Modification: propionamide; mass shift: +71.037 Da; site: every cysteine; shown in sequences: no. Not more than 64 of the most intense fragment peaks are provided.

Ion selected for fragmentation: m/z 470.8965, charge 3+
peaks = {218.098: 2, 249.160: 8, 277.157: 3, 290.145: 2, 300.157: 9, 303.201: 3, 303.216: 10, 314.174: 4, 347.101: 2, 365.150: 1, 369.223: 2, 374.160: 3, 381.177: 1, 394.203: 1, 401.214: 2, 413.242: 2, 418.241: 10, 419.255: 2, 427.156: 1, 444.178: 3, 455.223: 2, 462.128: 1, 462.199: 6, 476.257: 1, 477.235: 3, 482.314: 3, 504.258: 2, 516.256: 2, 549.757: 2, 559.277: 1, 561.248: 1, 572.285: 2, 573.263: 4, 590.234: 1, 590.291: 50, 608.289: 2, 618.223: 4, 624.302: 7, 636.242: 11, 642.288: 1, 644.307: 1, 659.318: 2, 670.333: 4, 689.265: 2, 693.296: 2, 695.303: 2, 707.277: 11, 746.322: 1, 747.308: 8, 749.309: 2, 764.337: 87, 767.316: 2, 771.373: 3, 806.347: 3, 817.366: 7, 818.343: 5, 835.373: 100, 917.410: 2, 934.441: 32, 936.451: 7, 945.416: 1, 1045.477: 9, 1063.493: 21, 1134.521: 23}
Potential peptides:
#1 YLAEVACGDDRK: secure
Elemental formula: C59H95N17O21S | Error: +4.8 ppm | Explained intensity: 81% | Bonds covered: 9 of 11 | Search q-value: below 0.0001 | From protein: 14-3-3 protein theta (YWHAQ, P27348) | Protein positions: 128-139 | Precursor neutral mass: 1409.668 Da | Residues the ladder does not order: G8-D9, R11-K12
What each peak is: a2 at 249.160, b2 at 277.157, internal-AEV at 300.157, y2 at 303.216, internal-LAE at 314.174, internal-CGD at 347.101, y6-NH3++ at 374.160, y3-NH3 at 401.214, internal-LAEV at 413.242, y3 at 418.241, internal-CGDD at 462.128, b4 at 477.235, y5-H2O at 572.285, y5-NH3 at 573.263, y5 at 590.291, y11++ at 624.302, y6-H2O at 746.322, y6-NH3 at 747.308, y6 at 764.337, y7-H2O at 817.366, y7-NH3 at 818.343, y7 at 835.373, y8-NH3 at 917.410, y8 at 934.441, y9-H2O at 1045.477, y9 at 1063.493, y10 at 1134.521

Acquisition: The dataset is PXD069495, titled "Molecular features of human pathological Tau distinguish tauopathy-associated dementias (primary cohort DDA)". In terms of species, the sample is from Homo sapiens. The proteins underwent trypsin digestion. Spectrometer: timsTOF Pro.